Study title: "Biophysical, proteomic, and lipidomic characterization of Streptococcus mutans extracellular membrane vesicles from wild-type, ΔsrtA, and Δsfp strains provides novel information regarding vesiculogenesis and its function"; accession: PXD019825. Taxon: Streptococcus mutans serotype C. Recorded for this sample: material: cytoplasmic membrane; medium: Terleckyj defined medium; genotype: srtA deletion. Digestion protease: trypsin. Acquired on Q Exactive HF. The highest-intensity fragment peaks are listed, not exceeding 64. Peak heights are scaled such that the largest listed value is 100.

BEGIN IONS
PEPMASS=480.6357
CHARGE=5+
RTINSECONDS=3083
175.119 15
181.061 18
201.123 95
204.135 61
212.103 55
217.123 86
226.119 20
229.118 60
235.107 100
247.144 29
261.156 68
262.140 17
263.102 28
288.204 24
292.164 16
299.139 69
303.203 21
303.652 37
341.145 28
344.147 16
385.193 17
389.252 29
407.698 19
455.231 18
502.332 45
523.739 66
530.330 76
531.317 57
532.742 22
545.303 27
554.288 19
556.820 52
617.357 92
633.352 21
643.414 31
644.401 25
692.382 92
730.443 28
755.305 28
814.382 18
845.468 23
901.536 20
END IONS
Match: KYPNSSHYSVEDFDLDIKNK [99%]
Chemical formula: C107H159N27O36
Error: -0.8 ppm
Intensity explained: 27%
Backbone bonds with an ion: 10 of 19
Source protein: Multiple sugar-binding transport ATP-binding protein MsmK (msmK, Q00752)
Observed mass: 2398.142 Da
Order not shown by the fragments: K1-Y2, P3-H7, Y8-S9, V10-E11, D12-F13, N19-K20
Annotated peaks:
617.357: y(5)+
261.156: y(2)+
523.739: b(9)-H2O++
502.332: y(4)+
389.252: y(3)+
730.443: y(6)+
845.468: y(7)+
532.742: b(9)++
554.288: y(9)++
407.698: b(7)++
814.382: b(7)+
292.164: b(2)+
344.147: int VED